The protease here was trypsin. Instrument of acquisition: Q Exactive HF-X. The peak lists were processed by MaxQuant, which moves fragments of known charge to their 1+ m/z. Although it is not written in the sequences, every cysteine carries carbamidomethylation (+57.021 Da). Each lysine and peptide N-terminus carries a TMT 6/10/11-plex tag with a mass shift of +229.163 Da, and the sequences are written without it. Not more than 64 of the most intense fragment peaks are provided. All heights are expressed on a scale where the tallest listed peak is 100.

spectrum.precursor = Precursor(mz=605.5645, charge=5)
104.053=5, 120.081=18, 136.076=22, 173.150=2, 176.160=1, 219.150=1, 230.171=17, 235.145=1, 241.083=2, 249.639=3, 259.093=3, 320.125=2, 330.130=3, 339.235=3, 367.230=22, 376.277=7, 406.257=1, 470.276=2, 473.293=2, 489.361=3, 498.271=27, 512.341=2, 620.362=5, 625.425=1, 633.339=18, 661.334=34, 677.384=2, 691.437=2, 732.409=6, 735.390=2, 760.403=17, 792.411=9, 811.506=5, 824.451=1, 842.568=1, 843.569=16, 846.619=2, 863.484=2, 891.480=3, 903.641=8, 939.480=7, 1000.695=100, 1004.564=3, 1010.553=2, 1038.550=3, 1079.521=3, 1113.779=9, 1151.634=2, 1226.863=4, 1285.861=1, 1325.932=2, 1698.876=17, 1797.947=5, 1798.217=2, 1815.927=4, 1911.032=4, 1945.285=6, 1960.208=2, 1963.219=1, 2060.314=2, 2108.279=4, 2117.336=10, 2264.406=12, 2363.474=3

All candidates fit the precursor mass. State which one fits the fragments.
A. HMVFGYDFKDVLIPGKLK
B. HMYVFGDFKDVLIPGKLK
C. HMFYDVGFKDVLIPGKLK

The answer is B, HMYVFGDFKDVLIPGKLK. The b and y ion matches total 19 for A, 23 for B and 18 for C.

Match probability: 0.99
Assigned peaks:
376.277: y1
489.361: y2
846.619: y3
903.641: y4
1000.695: y5
1113.779: y6
1226.863: y7
1325.932: y8
1798.217: y10
1945.285: y11
2060.314: y12
2117.336: y13
2264.406: y14
2363.474: y15
367.230: b1
498.271: b2
249.639: b2++
661.334: b3
760.403: b4
1079.521: b7
1698.876: b10
1797.947: b11
1911.032: b12
339.235: a1
470.276: a2
633.339: a3
732.409: a4
320.125: int FGD
473.293: int KD
512.341: int PGK
620.362: int DFK
625.425: int IPGK
677.384: int GDFK
735.390: int DFKD
104.053: M immonium
120.081: F immonium
136.076: Y immonium
230.171: cleaved tag